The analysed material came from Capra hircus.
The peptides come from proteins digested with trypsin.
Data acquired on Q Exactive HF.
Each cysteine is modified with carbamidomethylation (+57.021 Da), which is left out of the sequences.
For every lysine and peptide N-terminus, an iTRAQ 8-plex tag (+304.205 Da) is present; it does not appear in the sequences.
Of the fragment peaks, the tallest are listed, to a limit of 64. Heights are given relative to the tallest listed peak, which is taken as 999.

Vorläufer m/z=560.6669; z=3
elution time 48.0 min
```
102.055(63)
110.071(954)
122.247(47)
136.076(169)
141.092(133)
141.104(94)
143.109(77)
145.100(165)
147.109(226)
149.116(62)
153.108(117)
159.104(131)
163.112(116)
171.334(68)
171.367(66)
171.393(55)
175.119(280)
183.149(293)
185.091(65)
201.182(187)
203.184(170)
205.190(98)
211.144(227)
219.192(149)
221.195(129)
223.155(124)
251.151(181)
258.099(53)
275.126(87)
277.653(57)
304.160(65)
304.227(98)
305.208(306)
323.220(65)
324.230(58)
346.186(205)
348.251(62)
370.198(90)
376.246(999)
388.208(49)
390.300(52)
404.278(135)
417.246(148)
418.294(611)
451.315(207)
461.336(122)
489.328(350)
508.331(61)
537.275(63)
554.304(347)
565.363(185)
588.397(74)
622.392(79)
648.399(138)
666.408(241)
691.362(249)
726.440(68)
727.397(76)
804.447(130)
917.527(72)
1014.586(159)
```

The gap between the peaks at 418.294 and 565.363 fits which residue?
Measured gap 147.069 versus residue mass 147.068: a match to phenylalanine (F).

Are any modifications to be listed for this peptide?
No, none.

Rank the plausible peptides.
IFTPLLHHIER
Assignment confidence: 0.99

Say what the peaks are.
y1 at 175.119, y2 at 304.160, y3 at 417.246, y4 at 554.304, y4++ at 277.653, y5 at 691.362, y5++ at 346.186, y6 at 804.447, y7 at 917.527, y8 at 1014.586, b1 at 418.294, b2 at 565.363, b3 at 666.408, y4-NH3 at 537.275, b3-H2O at 648.399, a1 at 390.300, PLL internal at 324.230, LHH internal at 388.208, imm E at 102.055, imm H at 110.071

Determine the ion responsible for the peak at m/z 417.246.
The peak at m/z 417.246 is y3: the last 3 residues (IER), charge 1+.

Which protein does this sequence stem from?
Glucose-6-phosphate 1-dehydrogenase (G6PD, A0A452ENU2), residues 464 to 474.

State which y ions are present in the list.
y1, y2, y3, y4, y5, y6, y7 and y8.